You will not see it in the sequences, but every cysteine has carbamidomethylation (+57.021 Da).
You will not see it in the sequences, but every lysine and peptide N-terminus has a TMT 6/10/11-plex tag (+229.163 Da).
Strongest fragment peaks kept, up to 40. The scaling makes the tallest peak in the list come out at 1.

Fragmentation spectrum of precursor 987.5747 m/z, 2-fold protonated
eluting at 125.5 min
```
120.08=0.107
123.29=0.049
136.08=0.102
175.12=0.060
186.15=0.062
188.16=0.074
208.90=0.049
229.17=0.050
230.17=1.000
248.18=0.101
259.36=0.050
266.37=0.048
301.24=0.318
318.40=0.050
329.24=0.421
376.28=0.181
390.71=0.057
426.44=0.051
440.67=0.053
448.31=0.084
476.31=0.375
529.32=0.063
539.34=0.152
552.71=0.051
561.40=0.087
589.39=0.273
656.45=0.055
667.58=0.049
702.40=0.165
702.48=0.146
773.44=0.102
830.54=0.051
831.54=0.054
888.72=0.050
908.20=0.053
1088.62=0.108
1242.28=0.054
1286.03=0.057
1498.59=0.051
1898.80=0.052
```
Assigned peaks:
- y1, 376.28
- y2, 539.34
- y3, 702.40
- y4, 773.44
- b1, 329.24
- b2, 476.31
- b3, 589.39
- b4, 702.48
- b5, 830.54
- b7, 1088.62
- a1, 301.24
- a2, 448.31
- a3, 561.40
- F immonium, 120.08
- Y immonium, 136.08
- cleaved tag, 230.17
- b5 iso1, 831.54
Sequences that fit:
1. VFLLQEELAYYK 0.99
Precursor error: +3.5 ppm
Explained intensity: 74%
Bond coverage: 10 of 11
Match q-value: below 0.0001
From protein: RILP-like protein 1 (Rilpl1, Q9JJC6)
Location: 316-327
Order taken from the database: none

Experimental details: The sample was obtained from Mus musculus. Digestion enzyme: trypsin. The peptides were measured on Orbitrap Fusion Lumos.